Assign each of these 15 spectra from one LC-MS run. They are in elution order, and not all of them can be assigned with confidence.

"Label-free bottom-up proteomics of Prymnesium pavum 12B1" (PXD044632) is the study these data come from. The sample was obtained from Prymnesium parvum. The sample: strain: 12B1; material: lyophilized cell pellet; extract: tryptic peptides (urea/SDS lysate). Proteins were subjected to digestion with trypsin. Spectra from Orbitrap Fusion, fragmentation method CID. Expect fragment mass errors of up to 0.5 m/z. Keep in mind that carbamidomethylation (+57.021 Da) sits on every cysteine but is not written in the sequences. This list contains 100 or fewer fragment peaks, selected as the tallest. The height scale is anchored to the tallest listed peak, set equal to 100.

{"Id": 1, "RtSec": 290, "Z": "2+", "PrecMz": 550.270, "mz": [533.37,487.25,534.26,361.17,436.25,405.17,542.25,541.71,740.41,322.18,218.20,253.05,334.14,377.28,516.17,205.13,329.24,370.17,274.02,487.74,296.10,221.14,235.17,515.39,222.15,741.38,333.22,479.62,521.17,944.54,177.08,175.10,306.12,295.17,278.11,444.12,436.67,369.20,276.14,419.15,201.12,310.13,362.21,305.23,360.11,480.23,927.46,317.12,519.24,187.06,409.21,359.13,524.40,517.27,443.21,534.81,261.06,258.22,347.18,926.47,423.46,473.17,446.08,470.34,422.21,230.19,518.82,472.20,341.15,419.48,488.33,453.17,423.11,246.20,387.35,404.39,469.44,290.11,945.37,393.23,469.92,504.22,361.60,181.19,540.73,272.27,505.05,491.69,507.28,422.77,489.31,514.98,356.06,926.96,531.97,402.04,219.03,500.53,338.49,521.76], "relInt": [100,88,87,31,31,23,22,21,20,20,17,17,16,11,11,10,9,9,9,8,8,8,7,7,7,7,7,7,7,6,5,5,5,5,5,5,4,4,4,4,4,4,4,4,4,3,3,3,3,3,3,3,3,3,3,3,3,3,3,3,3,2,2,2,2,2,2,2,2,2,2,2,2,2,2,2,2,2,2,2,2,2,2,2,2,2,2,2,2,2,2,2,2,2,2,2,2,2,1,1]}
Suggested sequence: none found

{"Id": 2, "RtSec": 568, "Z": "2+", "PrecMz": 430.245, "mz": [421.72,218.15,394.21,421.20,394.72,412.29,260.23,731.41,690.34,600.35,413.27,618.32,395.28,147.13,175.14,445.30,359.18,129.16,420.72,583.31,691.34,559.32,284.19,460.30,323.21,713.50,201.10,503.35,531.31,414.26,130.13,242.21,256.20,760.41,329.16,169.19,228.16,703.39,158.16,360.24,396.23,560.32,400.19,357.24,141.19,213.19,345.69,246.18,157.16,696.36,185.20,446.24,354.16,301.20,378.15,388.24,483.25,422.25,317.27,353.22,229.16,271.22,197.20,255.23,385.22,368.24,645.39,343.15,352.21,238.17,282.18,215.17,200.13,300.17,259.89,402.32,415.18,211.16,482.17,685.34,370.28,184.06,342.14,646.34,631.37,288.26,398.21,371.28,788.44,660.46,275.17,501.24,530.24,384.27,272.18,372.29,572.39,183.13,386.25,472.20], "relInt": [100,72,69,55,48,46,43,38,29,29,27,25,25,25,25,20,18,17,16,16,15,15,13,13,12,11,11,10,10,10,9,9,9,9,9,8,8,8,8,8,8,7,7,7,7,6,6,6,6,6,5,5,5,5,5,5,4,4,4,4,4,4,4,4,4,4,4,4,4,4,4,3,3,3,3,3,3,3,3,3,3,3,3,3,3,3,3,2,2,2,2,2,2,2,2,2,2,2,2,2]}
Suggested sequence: KAAEAELK
Estimated confidence: 0.60
Also possible: VTVDGAAVK [0.10]
Fragment assignments (first sequence):
- 147.13: y1+
- 260.23: y2+
- 460.30: y4+
- 660.46: y6+
- 731.41: y7+
- 200.13: b2+
- 271.22: b3+
- 400.19: b4+
- 600.35: b6+
- 713.50: b7+
- 129.16: y1-H2O+
- 242.21: y2-H2O+
- 183.13: b2-NH3+
- 583.31: b6-NH3+
- 696.36: b7-NH3+
- 421.72: prec-H2O++

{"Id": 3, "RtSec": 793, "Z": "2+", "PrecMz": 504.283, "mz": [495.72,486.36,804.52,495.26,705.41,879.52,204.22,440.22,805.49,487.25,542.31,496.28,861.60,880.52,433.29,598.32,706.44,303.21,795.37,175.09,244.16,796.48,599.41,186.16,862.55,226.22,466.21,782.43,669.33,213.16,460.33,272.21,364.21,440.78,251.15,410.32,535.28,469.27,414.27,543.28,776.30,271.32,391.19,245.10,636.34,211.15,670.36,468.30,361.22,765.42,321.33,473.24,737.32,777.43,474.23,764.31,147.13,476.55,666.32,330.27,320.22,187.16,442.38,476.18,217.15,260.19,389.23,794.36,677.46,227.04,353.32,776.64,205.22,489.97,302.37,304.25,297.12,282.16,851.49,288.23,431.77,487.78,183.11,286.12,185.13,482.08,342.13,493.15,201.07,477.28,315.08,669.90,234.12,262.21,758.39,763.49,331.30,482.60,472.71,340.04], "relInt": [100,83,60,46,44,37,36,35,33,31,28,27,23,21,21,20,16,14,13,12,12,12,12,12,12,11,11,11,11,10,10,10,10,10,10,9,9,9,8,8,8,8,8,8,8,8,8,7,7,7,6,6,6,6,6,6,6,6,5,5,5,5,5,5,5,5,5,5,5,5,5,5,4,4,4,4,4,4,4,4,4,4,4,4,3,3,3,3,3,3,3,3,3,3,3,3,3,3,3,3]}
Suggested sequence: RGTVQYVGK
Estimated confidence: 0.95
Also possible: none close
Bond coverage: 6 of 8
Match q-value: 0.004
Source protein: CAP-Gly domain-containing protein (AB1Y20_022717, A0AB34JHY7)
Residues whose order the peaks leave open: G2-V4
Fragment assignments:
- 147.13: y1+
- 204.22: y2+
- 303.21: y3+
- 466.21: y4+
- 851.49: y8+
- 414.27: b4+
- 542.31: b5+
- 705.41: b6+
- 804.52: b7+
- 861.60: b8+
- 297.12: b3-H2O+
- 677.46: a6+
- 186.16: a2+ or y2-H2O+
- 495.72: prec-H2O++
- 543.28: b5+ 13C
- 706.44: b6+ 13C
- 805.49: b7+ 13C
- 862.55: b8+ 13C

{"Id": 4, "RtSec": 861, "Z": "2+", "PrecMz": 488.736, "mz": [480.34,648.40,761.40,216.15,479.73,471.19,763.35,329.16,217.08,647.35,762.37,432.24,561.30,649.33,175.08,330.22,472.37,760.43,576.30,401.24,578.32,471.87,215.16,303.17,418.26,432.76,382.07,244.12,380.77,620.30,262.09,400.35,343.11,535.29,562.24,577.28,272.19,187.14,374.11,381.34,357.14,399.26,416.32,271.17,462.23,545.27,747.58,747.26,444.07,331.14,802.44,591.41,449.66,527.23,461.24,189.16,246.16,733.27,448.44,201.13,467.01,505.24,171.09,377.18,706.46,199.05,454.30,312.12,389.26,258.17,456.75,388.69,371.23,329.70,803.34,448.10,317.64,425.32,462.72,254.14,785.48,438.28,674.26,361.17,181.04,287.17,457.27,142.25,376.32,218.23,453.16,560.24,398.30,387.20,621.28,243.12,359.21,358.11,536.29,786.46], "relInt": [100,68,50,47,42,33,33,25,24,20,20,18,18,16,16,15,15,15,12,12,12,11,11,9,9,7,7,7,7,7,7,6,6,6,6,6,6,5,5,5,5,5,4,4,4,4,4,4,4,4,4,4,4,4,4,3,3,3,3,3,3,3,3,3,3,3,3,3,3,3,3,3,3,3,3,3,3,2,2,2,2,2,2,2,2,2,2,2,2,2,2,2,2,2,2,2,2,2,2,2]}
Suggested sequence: TNLSEEQR
Estimated confidence: 0.95
Also possible: none close
Bond coverage: 6 of 7
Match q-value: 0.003
Source protein: Malic enzyme (AB1Y20_021326, A0AB34JLQ1)
Residues whose order the peaks leave open: T1-N2
Fragment assignments:
- 175.08: y1+
- 303.17: y2+
- 432.24: y3+
- 561.30: y4+
- 648.40: y5+
- 761.40: y6+
- 216.15: b2+
- 329.16: b3+
- 416.32: b4+
- 545.27: b5+
- 674.26: b6+
- 802.44: b7+
- 199.05: b2-NH3+
- 312.12: b3-NH3+
- 398.30: b4-H2O+
- 527.23: b5-H2O+
- 479.73: prec-H2O++
- 562.24: y4+ 13C
- 649.33: y5+ 13C
- 762.37: y6+ 13C

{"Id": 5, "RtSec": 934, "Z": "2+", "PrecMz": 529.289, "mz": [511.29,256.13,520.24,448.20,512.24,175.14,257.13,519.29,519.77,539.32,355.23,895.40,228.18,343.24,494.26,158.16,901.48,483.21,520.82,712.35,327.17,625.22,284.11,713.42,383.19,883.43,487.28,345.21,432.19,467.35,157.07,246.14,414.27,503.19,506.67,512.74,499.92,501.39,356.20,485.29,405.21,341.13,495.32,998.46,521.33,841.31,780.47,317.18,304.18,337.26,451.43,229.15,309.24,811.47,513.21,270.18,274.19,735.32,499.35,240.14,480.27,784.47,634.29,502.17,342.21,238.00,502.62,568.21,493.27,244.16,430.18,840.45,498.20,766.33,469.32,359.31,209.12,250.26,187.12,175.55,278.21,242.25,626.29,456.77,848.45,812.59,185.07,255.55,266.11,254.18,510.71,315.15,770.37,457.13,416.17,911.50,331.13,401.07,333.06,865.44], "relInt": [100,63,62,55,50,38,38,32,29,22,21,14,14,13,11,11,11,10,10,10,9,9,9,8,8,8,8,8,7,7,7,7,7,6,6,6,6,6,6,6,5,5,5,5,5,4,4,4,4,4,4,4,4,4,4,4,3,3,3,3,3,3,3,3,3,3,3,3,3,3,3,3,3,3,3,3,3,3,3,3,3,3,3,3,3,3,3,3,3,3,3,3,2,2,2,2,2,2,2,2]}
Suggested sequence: RPAVDSASVR
Estimated confidence: 0.75
Also possible: none close
Fragment assignments:
- 175.14: y1+
- 274.19: y2+
- 432.19: y4+
- 519.29: y5+
- 634.29: y6+
- 901.48: y9+
- 254.18: b2+
- 539.32: b5+
- 784.47: b8+
- 883.43: b9+
- 158.16: y1-NH3+
- 256.13: y2-H2O+
- 343.24: y3-H2O+
- 414.27: y4-H2O+
- 501.39: y5-H2O+
- 865.44: b9-H2O+
- 520.24: prec-H2O++

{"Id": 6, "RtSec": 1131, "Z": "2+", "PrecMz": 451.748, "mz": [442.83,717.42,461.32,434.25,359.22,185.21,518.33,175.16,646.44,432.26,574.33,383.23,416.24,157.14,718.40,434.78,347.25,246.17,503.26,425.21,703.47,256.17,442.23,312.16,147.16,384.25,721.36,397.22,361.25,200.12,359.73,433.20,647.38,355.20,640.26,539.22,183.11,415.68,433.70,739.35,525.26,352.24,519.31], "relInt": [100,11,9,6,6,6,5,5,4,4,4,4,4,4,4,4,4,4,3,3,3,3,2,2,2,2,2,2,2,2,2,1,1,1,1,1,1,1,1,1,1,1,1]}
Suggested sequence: QAELNTVK
Estimated confidence: 0.98
Also possible: none close
Bond coverage: 6 of 7
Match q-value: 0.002
Source protein: Uncharacterized protein (AB1Y20_010634, A0AB34IQ97)
Residues whose order the peaks leave open: Q1-A2
Fragment assignments:
- 147.16: y1+
- 246.17: y2+
- 347.25: y3+
- 461.32: y4+
- 574.33: y5+
- 703.47: y6+
- 442.23: b4+
- 312.16: b3-NH3+
- 425.21: b4-NH3+
- 442.83: prec-H2O++

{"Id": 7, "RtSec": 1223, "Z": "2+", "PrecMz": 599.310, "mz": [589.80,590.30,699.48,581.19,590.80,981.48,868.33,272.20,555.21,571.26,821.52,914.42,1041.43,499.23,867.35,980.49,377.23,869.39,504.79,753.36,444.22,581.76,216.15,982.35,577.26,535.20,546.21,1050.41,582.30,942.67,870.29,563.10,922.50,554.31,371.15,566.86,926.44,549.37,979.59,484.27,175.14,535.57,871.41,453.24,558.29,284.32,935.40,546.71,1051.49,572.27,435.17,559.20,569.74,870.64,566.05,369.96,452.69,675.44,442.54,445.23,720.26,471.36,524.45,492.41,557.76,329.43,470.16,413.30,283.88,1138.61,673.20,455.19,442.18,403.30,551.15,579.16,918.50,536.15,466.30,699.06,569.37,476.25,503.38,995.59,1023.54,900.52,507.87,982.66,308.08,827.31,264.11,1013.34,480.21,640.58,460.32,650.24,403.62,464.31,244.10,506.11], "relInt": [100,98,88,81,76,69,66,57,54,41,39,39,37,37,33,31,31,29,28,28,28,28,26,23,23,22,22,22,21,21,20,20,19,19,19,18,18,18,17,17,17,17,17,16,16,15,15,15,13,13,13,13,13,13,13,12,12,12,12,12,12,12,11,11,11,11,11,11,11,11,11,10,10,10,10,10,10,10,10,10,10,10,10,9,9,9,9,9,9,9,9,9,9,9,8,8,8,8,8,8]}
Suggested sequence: unknown

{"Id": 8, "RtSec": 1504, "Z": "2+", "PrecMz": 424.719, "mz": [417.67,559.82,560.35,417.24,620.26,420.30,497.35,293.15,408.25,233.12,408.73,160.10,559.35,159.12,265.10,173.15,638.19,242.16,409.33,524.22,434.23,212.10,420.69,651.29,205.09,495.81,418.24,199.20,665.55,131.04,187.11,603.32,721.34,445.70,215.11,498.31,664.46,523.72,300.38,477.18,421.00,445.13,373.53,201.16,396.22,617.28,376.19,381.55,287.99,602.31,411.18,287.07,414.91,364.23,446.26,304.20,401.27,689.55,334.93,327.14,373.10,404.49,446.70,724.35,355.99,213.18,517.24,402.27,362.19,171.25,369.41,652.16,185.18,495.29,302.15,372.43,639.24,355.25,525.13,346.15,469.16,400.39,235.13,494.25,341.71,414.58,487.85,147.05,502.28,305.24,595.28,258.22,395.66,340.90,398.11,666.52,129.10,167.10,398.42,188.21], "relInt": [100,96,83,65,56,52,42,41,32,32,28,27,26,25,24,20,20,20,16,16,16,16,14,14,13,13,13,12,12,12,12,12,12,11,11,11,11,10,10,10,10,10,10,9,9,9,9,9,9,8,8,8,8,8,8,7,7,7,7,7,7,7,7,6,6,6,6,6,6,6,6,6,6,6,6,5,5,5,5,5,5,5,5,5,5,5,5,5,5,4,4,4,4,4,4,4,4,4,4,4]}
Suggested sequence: none found

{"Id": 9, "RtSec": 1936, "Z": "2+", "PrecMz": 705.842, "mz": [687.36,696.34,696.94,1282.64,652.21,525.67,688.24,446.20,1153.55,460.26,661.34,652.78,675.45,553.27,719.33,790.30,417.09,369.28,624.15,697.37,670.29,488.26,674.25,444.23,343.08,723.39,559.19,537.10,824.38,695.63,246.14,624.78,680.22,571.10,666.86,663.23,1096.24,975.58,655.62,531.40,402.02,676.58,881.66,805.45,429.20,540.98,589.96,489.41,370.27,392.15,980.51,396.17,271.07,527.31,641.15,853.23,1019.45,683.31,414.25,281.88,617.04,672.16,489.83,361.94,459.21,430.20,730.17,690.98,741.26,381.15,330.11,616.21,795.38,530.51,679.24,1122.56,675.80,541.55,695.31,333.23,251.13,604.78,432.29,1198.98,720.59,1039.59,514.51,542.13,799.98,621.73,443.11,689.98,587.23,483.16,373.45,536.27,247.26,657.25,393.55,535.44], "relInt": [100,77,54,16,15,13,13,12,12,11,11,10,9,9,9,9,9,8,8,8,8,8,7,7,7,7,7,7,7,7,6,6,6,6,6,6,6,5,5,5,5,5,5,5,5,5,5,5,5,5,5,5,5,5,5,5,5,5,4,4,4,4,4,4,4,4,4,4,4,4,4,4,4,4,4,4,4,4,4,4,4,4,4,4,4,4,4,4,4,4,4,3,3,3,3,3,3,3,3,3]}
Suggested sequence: KESELTAYNAER
Estimated confidence: 0.65
Also possible: none close
Fragment assignments:
- 652.21: y5+
- 723.39: y6+
- 824.38: y7+
- 1153.55: y10+
- 1282.64: y11+
- 587.23: b5+
- 460.26: y8-H2O++
- 670.29: b6-H2O+
- 1019.45: b9-NH3+
- 446.20: a4+
- 696.34: prec-H2O++

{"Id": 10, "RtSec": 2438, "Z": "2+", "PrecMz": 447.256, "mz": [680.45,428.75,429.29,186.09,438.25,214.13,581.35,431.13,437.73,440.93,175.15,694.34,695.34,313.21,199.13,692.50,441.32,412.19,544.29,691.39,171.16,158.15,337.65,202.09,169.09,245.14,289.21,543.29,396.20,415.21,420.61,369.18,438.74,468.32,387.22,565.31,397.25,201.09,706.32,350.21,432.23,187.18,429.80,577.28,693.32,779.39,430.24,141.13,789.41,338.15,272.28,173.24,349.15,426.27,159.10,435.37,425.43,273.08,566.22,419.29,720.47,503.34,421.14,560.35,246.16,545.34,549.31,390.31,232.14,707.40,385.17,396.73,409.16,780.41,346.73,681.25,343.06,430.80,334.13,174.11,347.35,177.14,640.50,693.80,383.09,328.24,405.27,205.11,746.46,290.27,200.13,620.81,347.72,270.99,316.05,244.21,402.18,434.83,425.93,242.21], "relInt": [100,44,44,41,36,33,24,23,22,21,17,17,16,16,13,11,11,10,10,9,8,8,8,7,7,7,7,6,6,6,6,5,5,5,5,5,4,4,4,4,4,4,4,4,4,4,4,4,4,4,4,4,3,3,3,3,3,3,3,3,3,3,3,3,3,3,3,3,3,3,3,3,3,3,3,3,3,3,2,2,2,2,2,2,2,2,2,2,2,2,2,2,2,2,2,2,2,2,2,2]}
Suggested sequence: NVVIAYSK
Estimated confidence: 0.40
Also possible: none close
Fragment assignments:
- 468.32: y4+
- 581.35: y5+
- 680.45: y6+
- 214.13: b2+
- 313.21: b3+
- 426.27: b4+
- 186.09: a2+
- 438.25: prec-H2O++
- 681.25: y6+ 13C

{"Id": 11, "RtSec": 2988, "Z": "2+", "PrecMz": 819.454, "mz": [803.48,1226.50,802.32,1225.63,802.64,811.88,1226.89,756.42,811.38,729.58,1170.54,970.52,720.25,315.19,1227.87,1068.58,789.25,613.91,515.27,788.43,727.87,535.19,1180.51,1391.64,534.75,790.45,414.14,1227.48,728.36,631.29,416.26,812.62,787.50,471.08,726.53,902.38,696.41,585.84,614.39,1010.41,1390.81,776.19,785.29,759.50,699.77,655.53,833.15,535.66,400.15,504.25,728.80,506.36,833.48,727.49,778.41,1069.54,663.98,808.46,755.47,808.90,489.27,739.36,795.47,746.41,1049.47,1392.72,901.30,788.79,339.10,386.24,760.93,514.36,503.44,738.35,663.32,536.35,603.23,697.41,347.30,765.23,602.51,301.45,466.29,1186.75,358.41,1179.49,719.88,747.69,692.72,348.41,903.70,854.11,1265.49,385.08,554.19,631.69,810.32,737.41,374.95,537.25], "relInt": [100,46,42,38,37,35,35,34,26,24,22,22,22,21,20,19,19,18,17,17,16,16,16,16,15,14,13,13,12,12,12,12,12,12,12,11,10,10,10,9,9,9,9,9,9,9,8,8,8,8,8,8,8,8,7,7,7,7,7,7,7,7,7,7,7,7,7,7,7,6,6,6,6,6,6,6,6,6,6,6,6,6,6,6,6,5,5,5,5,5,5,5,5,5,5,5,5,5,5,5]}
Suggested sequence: no confident match

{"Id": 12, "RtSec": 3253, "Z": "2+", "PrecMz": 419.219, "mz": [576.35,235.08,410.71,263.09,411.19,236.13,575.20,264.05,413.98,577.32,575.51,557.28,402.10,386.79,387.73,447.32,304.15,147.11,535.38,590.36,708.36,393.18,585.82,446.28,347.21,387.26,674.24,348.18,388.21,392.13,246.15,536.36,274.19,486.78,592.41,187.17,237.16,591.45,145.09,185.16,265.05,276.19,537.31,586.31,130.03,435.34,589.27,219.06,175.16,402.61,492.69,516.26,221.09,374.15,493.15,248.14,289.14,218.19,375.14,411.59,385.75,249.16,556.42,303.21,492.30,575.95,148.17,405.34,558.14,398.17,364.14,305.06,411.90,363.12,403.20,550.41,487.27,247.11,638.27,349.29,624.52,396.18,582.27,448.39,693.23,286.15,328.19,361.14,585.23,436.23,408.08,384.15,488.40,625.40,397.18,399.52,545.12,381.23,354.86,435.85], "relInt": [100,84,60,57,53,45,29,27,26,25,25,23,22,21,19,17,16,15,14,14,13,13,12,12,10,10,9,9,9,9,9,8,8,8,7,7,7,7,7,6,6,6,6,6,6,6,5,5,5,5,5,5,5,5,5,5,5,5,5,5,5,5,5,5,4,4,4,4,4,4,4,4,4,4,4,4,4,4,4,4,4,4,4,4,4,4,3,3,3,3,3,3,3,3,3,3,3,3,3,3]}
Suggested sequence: DFEVTVK
Estimated confidence: 0.60
Also possible: none close
Fragment assignments:
- 147.11: y1+
- 246.15: y2+
- 347.21: y3+
- 446.28: y4+
- 263.09: b2+
- 392.13: b3+
- 130.03: y1-NH3+
- 557.28: y5-H2O+
- 374.15: b3-H2O+
- 235.08: a2+
- 364.14: a3+
- 575.20: y5+ or b5-NH3+
- 411.19: prec-NH3++
- 558.14: y5-H2O+ 13C

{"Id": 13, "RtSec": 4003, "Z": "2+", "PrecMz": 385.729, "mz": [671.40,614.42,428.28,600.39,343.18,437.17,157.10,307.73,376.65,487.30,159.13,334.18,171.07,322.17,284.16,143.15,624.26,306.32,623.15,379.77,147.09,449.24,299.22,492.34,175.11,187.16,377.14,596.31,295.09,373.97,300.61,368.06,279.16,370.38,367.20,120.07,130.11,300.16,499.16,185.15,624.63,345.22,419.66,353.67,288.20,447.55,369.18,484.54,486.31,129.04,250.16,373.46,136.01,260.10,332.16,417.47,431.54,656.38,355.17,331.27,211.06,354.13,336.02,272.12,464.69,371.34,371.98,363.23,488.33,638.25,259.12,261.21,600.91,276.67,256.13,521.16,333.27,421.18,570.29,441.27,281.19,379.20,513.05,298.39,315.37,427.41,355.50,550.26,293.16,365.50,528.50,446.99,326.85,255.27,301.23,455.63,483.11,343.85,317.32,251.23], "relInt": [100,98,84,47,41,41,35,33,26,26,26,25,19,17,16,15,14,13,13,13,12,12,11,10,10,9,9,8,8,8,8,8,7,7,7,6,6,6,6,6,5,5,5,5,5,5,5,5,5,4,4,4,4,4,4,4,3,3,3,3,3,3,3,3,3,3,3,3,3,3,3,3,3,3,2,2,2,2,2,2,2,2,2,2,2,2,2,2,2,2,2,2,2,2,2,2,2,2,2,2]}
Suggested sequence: unidentified

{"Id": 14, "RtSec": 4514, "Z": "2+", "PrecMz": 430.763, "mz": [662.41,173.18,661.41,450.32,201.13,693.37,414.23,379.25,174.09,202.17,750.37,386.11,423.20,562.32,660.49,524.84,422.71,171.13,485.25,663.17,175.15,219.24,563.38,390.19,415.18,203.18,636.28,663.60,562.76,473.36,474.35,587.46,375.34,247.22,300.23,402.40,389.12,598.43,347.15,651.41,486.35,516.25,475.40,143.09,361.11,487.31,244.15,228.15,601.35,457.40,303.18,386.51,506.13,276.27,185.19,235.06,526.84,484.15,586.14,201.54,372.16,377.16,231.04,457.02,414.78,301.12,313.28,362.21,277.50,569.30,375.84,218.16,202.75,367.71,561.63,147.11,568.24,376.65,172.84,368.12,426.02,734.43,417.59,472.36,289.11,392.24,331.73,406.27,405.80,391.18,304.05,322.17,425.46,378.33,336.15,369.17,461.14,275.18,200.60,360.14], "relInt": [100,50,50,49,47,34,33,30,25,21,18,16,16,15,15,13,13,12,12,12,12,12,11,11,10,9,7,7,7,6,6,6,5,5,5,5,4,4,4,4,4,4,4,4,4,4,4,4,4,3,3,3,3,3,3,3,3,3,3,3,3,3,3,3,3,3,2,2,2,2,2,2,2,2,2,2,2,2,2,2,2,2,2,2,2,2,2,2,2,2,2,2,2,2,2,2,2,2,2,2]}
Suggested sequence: no peptide assigned

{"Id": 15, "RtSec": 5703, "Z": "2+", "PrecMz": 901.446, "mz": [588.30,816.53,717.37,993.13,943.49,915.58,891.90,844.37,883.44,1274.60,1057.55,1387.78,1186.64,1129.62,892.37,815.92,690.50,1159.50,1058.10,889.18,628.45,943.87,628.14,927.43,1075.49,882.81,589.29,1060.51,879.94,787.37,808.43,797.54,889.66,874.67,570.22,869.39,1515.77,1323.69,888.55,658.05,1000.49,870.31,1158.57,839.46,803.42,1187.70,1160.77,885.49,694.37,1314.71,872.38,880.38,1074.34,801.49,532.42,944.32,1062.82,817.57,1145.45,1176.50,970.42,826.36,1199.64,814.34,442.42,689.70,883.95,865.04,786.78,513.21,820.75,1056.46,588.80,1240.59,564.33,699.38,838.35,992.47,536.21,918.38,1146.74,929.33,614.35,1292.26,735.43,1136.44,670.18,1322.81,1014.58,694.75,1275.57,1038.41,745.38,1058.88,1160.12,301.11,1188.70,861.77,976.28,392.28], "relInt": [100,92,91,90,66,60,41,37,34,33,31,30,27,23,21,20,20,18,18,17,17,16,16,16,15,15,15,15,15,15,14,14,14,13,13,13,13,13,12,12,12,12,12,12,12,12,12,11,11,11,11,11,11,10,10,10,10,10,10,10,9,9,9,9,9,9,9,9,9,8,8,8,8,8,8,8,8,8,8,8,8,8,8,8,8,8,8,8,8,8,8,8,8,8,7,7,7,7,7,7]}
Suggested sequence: no confident match